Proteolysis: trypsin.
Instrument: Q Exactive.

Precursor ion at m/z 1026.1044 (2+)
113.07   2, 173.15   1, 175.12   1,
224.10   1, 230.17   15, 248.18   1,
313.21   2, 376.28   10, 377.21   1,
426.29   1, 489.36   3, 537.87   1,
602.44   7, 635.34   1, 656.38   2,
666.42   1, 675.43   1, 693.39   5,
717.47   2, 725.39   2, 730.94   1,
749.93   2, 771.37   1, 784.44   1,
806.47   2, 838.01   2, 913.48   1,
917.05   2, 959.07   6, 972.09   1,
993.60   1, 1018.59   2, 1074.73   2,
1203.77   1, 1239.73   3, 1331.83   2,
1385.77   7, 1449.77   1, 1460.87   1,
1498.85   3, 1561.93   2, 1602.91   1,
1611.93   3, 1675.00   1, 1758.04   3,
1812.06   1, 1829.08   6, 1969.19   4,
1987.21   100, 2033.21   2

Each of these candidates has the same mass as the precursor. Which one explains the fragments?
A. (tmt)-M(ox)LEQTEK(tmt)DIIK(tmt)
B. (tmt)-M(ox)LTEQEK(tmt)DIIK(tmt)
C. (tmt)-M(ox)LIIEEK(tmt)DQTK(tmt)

B fits best. Matches (b and y ions) = 13 for A, 17 for B and 6 for C.

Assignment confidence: very strong, 99%
Fragment assignments:
376.28	y1 +K(tmt)
489.36	y2 +I
602.44	y3 +I
717.47	y4 +D
1074.73	y5 +K(tmt)
537.87	y5^2
1203.77	y6 +E
1331.83	y7 +Q
666.42	y7^2
1460.87	y8 +E
730.94	y8^2
1561.93	y9 +T
1675.00	y10 +L
838.01	y10^2
377.21	b1 +(tmt)-M(ox)
1449.77	b8
725.39	b8^2
426.29	b2-CH4SO
656.38	b4-CH4SO
784.44	b5-CH4SO
913.48	b6-CH4SO
1385.77	b8-CH4SO
1498.85	b9-CH4SO
1611.93	b10-CH4SO
230.17	intact tag